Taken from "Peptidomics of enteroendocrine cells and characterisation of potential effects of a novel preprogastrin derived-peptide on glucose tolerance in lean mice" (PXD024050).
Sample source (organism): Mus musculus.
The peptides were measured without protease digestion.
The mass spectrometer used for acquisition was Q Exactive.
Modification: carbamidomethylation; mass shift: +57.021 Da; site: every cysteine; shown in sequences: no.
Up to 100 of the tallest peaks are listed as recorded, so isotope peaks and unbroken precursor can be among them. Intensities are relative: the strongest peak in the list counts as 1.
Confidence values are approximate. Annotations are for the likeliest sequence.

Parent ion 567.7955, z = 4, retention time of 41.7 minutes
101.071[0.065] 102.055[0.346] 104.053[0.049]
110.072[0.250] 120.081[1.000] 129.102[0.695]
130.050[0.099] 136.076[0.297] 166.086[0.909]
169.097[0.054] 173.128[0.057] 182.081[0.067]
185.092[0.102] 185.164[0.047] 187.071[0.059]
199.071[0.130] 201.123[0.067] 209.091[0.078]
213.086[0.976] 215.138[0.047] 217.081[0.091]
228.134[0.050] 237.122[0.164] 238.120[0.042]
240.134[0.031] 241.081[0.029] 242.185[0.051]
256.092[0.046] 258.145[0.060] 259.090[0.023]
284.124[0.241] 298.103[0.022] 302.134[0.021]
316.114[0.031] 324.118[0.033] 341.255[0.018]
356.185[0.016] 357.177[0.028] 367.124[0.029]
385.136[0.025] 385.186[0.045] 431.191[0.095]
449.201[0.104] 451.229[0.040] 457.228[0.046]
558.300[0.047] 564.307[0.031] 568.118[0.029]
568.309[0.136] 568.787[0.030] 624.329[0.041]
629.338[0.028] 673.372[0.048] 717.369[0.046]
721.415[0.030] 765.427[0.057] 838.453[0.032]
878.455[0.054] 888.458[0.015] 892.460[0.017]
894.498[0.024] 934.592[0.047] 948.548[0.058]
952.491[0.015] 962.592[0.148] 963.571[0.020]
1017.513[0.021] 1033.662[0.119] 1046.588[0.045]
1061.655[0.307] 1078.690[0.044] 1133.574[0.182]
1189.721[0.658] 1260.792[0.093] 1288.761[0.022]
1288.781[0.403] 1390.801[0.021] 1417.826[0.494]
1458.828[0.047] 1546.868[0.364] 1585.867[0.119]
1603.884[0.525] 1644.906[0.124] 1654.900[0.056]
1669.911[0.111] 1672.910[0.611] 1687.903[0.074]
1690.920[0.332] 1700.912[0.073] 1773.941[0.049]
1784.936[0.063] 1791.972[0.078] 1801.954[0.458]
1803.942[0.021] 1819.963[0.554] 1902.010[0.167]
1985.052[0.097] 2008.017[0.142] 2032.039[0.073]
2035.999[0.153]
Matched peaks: Q immonium 101.071; E immonium 102.055; H immonium 110.072; F immonium 120.081; y1 166.086; int PD-CO 185.092; int EG 187.071; int SE-H2O 199.071; int PD 213.086; int SE 217.081; int VQ 228.134; y2 237.122; int EE-H2O 241.081; b2 242.185; int EE 259.090; int PDA 284.124; int EEG-H2O 298.103; int EEG 316.114; b3 341.255; int QVE 357.177; y4-H2O 431.191; y4 449.201; b15+++ 564.307; b13-NH3++ 765.427; a8 934.592; b8 962.592; a9 1033.662; b9 1061.655; b10 1189.721; a11 1260.792; b11 1288.781; b12 1417.826; b13 1546.868; b14-H2O 1585.867; b14 1603.884; b15-H2O 1672.910; b15 1690.920; a16 1791.972; b16-H2O 1801.954; b16 1819.963; b18 2032.039
Proposed sequence: LKVLRSQHVQVEEGSEPDAF (confidence 0.99)
Mods: none
Elemental formula: C99H158N28O33
Mass error: -0.8 ppm
Backbone bonds with an ion: 13 of 19
Neutral mass: 2267.153 Da
Stretches of unproven order: L1-K2, L4-H8, P17-D18